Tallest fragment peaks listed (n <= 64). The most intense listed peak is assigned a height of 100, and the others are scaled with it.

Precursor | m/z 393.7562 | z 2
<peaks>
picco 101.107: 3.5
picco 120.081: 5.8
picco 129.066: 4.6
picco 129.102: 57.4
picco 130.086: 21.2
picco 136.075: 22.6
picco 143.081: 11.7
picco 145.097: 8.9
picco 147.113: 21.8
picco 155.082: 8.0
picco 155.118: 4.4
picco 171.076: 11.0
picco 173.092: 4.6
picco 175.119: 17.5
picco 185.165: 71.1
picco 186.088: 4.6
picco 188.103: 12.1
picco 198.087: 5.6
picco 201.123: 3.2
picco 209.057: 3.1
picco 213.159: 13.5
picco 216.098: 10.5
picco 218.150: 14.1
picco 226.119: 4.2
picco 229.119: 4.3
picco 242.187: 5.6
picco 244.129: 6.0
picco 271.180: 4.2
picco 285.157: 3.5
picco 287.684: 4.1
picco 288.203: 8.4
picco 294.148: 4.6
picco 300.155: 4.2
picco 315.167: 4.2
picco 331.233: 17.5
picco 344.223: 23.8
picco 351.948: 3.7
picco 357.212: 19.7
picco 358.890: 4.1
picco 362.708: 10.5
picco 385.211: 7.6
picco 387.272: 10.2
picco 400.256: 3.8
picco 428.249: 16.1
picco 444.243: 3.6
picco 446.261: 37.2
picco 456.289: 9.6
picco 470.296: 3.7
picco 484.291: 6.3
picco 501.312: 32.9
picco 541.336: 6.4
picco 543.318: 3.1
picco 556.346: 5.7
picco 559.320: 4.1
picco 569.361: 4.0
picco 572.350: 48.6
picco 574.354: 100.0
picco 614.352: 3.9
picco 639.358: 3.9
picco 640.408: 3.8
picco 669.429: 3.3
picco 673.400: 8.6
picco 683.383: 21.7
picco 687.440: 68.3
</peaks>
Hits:
- VLKDIAK 99%
Mods: none
Molecular formula: C36H67N9O10
Monoisotopic mass: 785.5011 Da
Error: -4.1 ppm
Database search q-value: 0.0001
Taxon: Saccharomyces cerevisiae
Ion assignments: 574.35: y5; 185.17: a2; 687.44: y6; 129.10: y1-H2O; 446.26: y4; 344.22: y6²⁺; 147.11: y1; 130.09: y1-NH3; 357.21: LKD internal; 331.23: y3; 428.25: y4-H2O; 218.15: y2; 213.16: b2; 244.13: KD internal; 556.35: y5-H2O; 242.19: LK internal; 229.12: DI internal; 300.16: DIA internal; 287.68: y5²⁺; 569.36: b5; 640.41: b6; 470.30: LKDI internal; 101.11: imm K; 669.43: y6-H2O; 201.12: y2-NH3

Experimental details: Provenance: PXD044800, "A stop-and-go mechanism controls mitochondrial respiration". Taxon: Saccharomyces cerevisiae. Experimental condition: material: mitochondria. The sample was digested using trypsin. Data were collected on Orbitrap Exploris 480.